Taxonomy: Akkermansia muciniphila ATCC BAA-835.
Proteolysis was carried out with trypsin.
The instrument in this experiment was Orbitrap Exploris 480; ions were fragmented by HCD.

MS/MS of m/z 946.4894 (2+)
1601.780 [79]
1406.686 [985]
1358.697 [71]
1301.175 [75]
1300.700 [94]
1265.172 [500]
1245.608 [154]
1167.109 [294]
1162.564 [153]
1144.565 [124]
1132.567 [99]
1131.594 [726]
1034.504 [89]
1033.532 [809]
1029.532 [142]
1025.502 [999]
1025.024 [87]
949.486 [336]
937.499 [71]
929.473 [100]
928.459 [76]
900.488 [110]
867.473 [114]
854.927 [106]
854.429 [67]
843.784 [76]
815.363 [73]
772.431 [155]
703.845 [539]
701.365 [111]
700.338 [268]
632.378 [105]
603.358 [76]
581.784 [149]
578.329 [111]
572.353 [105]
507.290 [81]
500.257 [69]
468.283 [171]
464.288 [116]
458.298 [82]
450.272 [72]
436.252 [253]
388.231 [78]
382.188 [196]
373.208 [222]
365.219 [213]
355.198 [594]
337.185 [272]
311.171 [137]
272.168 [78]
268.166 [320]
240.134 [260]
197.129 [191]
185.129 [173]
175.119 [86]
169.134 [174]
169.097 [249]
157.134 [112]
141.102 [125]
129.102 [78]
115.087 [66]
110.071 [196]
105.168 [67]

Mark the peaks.
mz,ion
175.119,y1 +R
500.257,y4 +NNP
700.338,y6 +AE
815.363,y7 +D
1025.502,y9 +PL
1162.564,y10 +H
581.784,y10(2+)
1406.686,y12 +PF
703.845,y12(2+)
854.429,y15(2+) +STI
185.129,b2 +AI
373.208,b4 +ST
867.473,b8
355.198,b4-H2O
468.283,b5-H2O
157.134,a2
382.188,PFH internal
110.071,Imm-H
854.927,y15(2+) iso1

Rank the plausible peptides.
AISTIPFHPLDAENNPR - 99%
Likely interfering peptide: AAPAPVAPVPAPAKNELTDEQAEAIAAAR (3+, m/z 947.17): b3 240.134, b4 311.171, y4 388.231, b6 507.290, y6 572.353, b7 578.329, y8 772.431, y9 900.488, y10 1029.532, y11 1144.565, y12 1245.608, y13 1358.697, y15 1601.780